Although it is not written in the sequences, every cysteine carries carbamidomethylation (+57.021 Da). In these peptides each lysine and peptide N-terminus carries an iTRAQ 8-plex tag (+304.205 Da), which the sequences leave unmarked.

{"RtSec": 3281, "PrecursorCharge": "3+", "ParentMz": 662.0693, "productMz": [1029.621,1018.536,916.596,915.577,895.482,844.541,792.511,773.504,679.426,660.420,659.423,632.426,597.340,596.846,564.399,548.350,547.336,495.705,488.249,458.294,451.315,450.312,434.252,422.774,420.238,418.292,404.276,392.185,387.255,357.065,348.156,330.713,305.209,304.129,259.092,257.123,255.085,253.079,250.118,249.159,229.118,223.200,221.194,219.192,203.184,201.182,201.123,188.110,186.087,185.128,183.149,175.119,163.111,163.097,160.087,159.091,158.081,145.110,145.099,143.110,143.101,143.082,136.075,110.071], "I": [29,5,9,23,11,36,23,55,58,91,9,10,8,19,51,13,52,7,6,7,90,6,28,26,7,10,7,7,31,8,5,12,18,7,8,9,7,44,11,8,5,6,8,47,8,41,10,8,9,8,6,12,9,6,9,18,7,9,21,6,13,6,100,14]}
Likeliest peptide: ELILAANYLDIK, probability 0.99
Elemental formula: C78[13C]14H154N20[15N]2O25; Precursor error: -0.3 ppm; Matched intensity: 57%; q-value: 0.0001; Measured neutral mass: 1983.186 Da; Specificity: one end was not made by the enzyme
Fragment ions: [(136.075, "immonium Y"), (143.082, "internal AA"), (185.128, "internal LA"), (186.087, "internal AN"), (201.123, "internal LD-CO"), (229.118, "internal LD"), (257.123, "internal AAN"), (305.209, "cleaved tag"), (434.252, "b1+"), (451.315, "y1+"), (547.336, "b2+"), (564.399, "y2+"), (597.340, "y8-H2O++"), (632.426, "a3+"), (660.420, "b3+"), (679.426, "y3+"), (773.504, "b4+"), (792.511, "y4+"), (844.541, "b5+"), (915.577, "b6+"), (1029.621, "b7+")]

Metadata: The sample analysed here came from Penaeus vannamei. Sample details: material: hepatopancreas; treatment: white spot syndrome virus infection; time: 12 h post infection. Protein digestion was performed with trypsin. The spectra were recorded on Q Exactive HF.